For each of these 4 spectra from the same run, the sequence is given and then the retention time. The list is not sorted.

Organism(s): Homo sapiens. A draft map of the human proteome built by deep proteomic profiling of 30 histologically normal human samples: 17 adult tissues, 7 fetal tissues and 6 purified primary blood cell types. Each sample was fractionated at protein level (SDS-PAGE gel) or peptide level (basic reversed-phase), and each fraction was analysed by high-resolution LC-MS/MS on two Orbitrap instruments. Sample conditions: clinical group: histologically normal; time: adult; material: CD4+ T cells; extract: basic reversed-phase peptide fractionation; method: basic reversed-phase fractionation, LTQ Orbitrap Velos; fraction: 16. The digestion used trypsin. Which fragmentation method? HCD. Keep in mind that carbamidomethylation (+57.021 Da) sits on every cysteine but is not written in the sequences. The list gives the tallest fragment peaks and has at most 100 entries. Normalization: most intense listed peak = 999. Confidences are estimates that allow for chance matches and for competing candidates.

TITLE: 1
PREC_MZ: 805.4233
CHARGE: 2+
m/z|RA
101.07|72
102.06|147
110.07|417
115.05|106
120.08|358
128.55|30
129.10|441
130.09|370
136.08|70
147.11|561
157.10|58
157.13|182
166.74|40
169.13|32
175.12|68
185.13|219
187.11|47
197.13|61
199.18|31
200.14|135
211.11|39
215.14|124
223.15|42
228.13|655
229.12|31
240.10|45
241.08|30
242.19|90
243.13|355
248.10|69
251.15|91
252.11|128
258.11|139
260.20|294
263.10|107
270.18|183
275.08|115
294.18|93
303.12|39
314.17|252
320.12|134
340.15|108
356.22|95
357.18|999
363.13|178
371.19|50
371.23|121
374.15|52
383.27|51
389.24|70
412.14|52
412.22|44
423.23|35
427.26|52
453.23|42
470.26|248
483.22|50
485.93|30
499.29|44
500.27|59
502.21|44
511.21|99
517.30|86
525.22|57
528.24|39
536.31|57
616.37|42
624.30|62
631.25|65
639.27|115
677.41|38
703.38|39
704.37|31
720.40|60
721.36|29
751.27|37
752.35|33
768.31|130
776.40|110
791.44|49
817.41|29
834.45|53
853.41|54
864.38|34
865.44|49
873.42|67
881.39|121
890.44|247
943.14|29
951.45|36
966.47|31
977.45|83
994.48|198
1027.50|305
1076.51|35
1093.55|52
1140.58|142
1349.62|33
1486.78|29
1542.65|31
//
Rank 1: (carb)-ALELLHNCVQELK
Estimated probability: 0.99
Peak identities: 101.07 Q immonium, 102.06 E immonium, 110.07 H immonium, 115.05 b(1), 129.10 y(1)-H2O, 130.09 y(1)-NH3, 147.11 y(1), 200.14 a(2), 215.14 LE-CO internal, 223.15 LH-CO internal, 228.13 b(2), 240.10 QE-H2O internal, 242.19 y(2)-H2O, 243.13 LE internal, 251.15 LH internal, 252.11 HN internal, 258.11 QE internal, 260.20 y(2), 275.08 NC internal, 356.22 LEL internal, 357.18 b(3), 371.19 QEL internal, 371.23 y(3)-H2O, 374.15 NCV internal, 389.24 y(3), 412.14 HNC internal, 470.26 b(4), 499.29 y(4)-H2O, 500.27 y(4)-NH3, 502.21 NCVQ internal, 511.21 HNCV internal, 517.30 y(4), 525.22 LHNC internal, 616.37 y(5), 720.40 b(6), 776.40 y(6), 834.45 b(7), 873.42 y(7)-NH3, 890.44 y(7), 977.45 b(8)-NH3, 994.48 b(8), 1027.50 y(8), 1093.55 b(9), 1140.58 y(9)
RT (min): 68.0

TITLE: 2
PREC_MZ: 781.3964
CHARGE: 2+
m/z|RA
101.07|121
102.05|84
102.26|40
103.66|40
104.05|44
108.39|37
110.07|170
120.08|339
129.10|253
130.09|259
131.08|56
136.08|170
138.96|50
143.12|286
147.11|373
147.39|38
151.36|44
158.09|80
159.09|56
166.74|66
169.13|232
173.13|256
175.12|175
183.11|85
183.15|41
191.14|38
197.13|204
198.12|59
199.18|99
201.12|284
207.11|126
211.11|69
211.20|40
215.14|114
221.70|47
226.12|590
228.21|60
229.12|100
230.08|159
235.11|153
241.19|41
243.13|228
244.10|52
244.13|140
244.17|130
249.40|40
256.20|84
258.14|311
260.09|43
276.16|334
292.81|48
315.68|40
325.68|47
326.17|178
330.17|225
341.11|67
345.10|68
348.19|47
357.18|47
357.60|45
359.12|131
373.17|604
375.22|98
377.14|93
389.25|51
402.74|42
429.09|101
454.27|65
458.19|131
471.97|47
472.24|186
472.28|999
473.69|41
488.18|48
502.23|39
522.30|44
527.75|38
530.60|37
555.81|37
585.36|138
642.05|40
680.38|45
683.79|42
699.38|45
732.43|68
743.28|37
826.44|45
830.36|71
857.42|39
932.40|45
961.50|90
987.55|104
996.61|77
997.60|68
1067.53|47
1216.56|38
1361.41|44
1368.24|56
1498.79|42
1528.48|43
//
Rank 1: (carb)-SIEVENDFLPVEK
Estimated probability: 0.99
Peak identities: 102.05 E immonium, 120.08 F immonium, 129.10 y(1)-H2O, 130.09 y(1)-NH3, 147.11 y(1), 226.12 b(2)-H2O, 244.13 b(2), 258.14 y(2)-H2O, 276.16 y(2), 326.17 PVE internal, 341.11 END-H2O internal, 359.12 END internal, 373.17 b(3), 375.22 y(3), 377.14 NDF internal, 454.27 y(4)-H2O, 458.19 VEND internal, 472.24 b(4), 472.28 y(4), 585.36 y(5), 732.43 y(6), 830.36 b(7), 961.50 y(8)
RT (min): 59.6

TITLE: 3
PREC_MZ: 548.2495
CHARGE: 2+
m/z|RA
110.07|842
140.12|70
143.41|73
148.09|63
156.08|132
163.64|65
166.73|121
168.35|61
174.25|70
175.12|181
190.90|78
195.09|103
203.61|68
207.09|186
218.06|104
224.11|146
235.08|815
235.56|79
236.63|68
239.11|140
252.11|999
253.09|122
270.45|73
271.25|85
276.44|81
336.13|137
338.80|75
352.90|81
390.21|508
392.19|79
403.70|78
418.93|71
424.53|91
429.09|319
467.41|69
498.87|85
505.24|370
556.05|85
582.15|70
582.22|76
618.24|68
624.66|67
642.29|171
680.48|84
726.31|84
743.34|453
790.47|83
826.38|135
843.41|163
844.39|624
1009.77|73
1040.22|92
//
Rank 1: NHTTHN(deam)QSR
Estimated probability: 0.90
Alternatives: NHTTHNQ(deam)SR [0.05]
Positional isomers that this scan does not fully resolve.
Peak identities for the leading candidate: 110.07 H immonium, 175.12 y(1), 224.11 a(2), 235.08 b(2)-NH3, 239.11 HT internal, 252.11 b(2), 253.09 HN(deam) internal, 336.13 b(3)-NH3, 390.21 y(3), 505.24 y(4), 642.29 y(5), 726.31 y(6)-NH3, 743.34 y(6), 826.38 y(7)-H2O, 844.39 y(7)
RT (min): 13.3

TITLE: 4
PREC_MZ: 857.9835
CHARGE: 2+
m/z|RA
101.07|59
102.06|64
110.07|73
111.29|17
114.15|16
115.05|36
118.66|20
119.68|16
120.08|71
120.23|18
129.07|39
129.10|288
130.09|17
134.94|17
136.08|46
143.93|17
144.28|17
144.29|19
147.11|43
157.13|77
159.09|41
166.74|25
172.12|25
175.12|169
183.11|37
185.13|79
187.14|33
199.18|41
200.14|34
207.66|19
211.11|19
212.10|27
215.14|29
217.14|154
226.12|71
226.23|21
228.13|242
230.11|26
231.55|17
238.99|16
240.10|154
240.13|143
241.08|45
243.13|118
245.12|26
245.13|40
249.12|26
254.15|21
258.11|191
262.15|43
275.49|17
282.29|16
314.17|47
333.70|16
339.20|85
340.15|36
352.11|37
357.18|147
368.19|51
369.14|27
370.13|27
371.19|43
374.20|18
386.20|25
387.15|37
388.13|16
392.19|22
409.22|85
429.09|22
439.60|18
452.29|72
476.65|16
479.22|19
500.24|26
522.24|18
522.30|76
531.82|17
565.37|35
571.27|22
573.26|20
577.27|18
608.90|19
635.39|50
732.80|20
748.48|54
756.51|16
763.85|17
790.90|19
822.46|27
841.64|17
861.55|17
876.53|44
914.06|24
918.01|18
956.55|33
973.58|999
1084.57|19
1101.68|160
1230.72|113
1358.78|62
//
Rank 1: (carb)-ALEQEKPQLLIFSR
Estimated probability: 0.99
Peak identities: 101.07 Q immonium, 102.06 E immonium, 115.05 b(1), 120.08 F immonium, 175.12 y(1), 200.14 a(2), 215.14 LE-CO internal, 226.12 PQ internal, 228.13 b(2), 230.11 EQ-CO internal, 240.10 EQ-H2O internal, 243.13 LE internal, 245.12 y(2)-NH3, 258.11 EQ internal, 262.15 y(2), 339.20 PQL internal, 357.18 b(3), 368.19 QEK-H2O internal, 369.14 EQE-H2O internal, 371.19 LEQ internal, 386.20 QEK internal, 387.15 EQE internal, 392.19 y(3)-NH3, 409.22 y(3), 452.29 PQLL internal, 500.24 LEQE internal, 522.30 y(4), 565.37 PQLLI internal, 635.39 y(5), 748.48 y(6), 876.53 y(7), 973.58 y(8), 1101.68 y(9), 1230.72 y(10), 1358.78 y(11)
RT (min): 57.7